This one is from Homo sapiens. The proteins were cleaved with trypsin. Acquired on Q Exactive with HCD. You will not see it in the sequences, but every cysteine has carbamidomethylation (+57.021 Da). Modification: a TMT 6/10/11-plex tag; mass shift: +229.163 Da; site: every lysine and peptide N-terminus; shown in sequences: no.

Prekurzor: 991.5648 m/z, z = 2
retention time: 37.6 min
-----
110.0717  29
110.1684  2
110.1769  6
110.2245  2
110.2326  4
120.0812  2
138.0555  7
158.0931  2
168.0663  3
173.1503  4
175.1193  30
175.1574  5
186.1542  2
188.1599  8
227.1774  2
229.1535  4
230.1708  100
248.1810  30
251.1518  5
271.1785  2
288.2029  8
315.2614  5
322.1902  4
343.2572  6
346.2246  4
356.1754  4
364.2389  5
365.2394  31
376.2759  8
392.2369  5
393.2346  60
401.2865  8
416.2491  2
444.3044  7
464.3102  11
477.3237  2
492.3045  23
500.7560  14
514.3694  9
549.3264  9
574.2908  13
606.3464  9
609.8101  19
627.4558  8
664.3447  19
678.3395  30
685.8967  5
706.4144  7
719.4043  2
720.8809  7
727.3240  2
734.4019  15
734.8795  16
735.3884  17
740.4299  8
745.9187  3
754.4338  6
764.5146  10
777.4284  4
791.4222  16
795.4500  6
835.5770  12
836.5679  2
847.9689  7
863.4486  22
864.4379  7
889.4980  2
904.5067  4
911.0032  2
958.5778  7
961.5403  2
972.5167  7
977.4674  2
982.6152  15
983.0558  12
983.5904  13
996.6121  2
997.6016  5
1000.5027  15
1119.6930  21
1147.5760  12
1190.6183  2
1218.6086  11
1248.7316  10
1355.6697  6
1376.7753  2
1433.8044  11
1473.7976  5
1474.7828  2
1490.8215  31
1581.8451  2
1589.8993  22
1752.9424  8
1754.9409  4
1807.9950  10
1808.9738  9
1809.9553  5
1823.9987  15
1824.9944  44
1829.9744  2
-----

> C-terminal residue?
The residue is arginine (R).

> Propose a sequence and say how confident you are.
* YVGGQEHFAHLLILR (99%)

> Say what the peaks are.
ion	m/z
imm. H	110.0717
imm. F	120.0812
y1-NH3	158.0931
y1	175.1193
int(LL)	227.1774
cleaved tag	230.1708
int(HL)	251.1518
y2-NH3	271.1785
y2	288.2029
int(AHL)	322.1902
a1	365.2394
b1	393.2346
y3	401.2865
a2	464.3102
b2	492.3045
b7 2+	500.7560
y4	514.3694
b3	549.3264
b8 2+	574.2908
b4	606.3464
b9 2+	609.8101
y5	627.4558
b10 2+	678.3395
a5	706.4144
b5	734.4019
b11 2+	734.8795
y13 2+	745.9187
y6	764.5146
b12 2+	791.4222
y14 2+	795.4500
b13 2+	847.9689
b6	863.4486
b14 2+	904.5067
a7	972.5167
y8	982.6152
precursor-NH3 2+	983.0558
b7	1000.5027
y9	1119.6930
b8	1147.5760
a9	1190.6183
b9	1218.6086
y10	1248.7316
b10	1355.6697
y11	1376.7753
y12	1433.8044
y13-NH3	1473.7976
y13	1490.8215
b12	1581.8451
y14	1589.8993
b14	1807.9950

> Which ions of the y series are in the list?
y1, y2, y3, y4, y5, y6, y8, y9, y10, y11, y12, y13 and y14.

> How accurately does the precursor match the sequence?
Compared with the calculated m/z (991.5623), the error amounts to +2.5 ppm.

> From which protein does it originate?
Alpha-1-acid glycoprotein 1 (ORM1, P02763), residues 109 to 123.

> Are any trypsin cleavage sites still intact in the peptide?
The peptide contains none.